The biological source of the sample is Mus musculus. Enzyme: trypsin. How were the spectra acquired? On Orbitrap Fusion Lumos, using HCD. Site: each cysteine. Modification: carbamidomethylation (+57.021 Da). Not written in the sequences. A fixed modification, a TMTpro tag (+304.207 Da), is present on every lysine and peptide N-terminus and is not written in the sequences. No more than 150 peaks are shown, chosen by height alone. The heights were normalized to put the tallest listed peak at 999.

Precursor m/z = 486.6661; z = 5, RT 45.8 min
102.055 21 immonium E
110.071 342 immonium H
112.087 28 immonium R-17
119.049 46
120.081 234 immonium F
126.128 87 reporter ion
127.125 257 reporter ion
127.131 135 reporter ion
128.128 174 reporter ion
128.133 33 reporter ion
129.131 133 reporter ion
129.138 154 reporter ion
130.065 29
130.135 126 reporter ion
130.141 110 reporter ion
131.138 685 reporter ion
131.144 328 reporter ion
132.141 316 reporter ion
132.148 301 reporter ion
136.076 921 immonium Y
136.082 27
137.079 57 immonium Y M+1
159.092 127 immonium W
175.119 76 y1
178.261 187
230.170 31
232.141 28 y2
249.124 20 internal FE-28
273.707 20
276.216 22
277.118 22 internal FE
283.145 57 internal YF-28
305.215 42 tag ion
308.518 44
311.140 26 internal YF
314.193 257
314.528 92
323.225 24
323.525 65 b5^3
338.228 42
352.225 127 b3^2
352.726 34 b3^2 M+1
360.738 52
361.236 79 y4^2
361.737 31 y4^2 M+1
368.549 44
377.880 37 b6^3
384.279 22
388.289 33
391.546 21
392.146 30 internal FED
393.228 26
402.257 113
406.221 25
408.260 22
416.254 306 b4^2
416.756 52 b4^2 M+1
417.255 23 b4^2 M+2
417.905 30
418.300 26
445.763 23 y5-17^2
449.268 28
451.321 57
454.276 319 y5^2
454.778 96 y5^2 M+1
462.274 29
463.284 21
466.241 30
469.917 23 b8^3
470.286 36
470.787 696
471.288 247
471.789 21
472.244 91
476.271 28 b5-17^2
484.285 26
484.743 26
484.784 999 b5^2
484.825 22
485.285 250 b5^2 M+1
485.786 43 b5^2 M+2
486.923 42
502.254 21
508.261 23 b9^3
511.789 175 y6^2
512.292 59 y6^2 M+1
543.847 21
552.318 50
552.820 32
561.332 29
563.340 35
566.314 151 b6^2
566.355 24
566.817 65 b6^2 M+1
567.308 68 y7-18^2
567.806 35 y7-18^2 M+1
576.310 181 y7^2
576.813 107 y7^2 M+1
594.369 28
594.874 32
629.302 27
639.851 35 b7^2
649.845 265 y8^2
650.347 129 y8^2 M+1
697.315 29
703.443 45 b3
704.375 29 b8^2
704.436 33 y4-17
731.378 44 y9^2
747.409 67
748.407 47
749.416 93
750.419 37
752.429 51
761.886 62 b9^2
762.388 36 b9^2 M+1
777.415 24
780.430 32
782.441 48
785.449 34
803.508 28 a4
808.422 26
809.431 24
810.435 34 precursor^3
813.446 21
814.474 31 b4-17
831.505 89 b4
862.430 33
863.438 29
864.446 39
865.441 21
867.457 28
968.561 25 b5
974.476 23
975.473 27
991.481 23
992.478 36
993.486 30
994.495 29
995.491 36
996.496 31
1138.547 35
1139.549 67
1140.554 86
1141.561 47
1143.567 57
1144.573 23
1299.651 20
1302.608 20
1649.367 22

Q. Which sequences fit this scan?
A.
* RIEQHYFEDWGKGR (99%)

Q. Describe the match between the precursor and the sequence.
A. The calculated value is m/z 486.6652, and the resulting error is +1.8 ppm.

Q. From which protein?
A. Metaxin-2 (Mtx2, O88441), residues 248 to 261.

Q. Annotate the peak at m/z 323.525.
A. m/z 323.525: b5^3, the first 5 residues (RIEQH), charge 3+.

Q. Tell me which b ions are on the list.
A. b3, b4, b5, b6, b7, b8 and b9.